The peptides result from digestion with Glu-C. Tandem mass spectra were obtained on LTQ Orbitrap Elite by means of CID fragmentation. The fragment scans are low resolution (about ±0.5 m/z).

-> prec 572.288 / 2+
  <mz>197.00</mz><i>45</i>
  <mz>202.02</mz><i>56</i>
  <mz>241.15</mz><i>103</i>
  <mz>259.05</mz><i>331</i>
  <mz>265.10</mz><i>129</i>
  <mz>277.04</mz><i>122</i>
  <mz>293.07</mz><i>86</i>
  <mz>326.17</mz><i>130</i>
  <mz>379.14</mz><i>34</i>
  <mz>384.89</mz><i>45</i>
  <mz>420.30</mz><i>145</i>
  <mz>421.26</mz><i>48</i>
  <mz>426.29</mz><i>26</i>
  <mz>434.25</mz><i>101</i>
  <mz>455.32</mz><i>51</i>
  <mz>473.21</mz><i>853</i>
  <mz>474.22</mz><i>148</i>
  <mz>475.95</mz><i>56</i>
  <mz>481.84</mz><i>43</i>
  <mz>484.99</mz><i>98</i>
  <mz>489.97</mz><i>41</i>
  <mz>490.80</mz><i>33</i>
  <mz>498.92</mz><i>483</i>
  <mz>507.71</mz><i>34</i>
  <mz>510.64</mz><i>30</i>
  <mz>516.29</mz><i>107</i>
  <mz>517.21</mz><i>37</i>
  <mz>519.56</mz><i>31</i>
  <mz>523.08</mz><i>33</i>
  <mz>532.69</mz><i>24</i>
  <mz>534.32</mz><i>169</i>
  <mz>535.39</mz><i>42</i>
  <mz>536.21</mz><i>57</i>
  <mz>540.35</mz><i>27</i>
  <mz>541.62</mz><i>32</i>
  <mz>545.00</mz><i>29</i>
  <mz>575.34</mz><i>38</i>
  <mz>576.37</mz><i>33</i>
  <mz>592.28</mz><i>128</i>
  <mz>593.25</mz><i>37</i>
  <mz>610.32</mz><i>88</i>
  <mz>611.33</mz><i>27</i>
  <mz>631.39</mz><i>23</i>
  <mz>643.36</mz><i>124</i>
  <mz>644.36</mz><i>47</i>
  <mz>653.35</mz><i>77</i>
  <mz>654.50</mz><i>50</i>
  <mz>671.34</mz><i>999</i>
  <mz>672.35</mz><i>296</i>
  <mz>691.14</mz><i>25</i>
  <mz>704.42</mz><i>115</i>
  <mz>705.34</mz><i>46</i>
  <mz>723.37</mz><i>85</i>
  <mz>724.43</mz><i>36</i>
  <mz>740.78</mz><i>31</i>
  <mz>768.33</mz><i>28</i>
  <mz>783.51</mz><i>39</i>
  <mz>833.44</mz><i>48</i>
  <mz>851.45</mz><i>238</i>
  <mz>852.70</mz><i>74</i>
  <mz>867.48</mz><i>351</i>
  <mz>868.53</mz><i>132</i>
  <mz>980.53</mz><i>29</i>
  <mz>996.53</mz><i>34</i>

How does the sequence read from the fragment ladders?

Precursor record: m/z 572.288 | charge 2+ | neutral mass 1142.561 Da.

We read the y series from the C-terminus, starting from water plus a proton (19.018):
y2 277.04: +258.02 = possibly E + E
y4 473.21: +196.17 = possibly P + V (order not shown)
y5 610.32: +137.11 = H
y6 723.37: +113.05 = L/I
y7 851.45: +128.08 = K/Q
y8 980.53: +129.08 = E
The gap from the last y ion to the whole peptide (MH+) is 163.04, which corresponds to Y

b ladder from the N-terminus, baseline proton = 1.007:
b2 293.07: +292.06 = possibly E + Y (order not shown)
b4 534.32: +241.25 = possibly K/Q + L/I (order not shown)
b5 671.34: +137.02 = H
b6 768.33: +96.99 = P
b7 867.48: +99.15 = V
b8 996.53: +129.05 = E
From the last b ion to the whole peptide (MH+, less water): 129.03 = E

Spectrum assigned to YEKLHPVEE (calc. 1142.561 Da). The steps do not tell L from I or K from Q, so the letters chosen there are not shown by the ladders.

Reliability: high
Annotation:
y2-H2O 259.05
a2 265.10
y2 277.04
b2 293.07
b7(2+) 434.25
y4 473.21
y4 isotope 474.22
b8(2+) 498.92
b4-H2O 516.29
b4 534.32
b4 isotope 535.39
y5-H2O 592.28
y5-H2O isotope 593.25
y5 610.32
y5 isotope 611.33
a5 643.36
b5-H2O 653.35
b5 671.34
b5 isotope 672.35
y6 723.37
y6 isotope 724.43
b6 768.33
y7-H2O 833.44
y7 851.45
b7 867.48
b7 isotope 868.53
y8 980.53
b8 996.53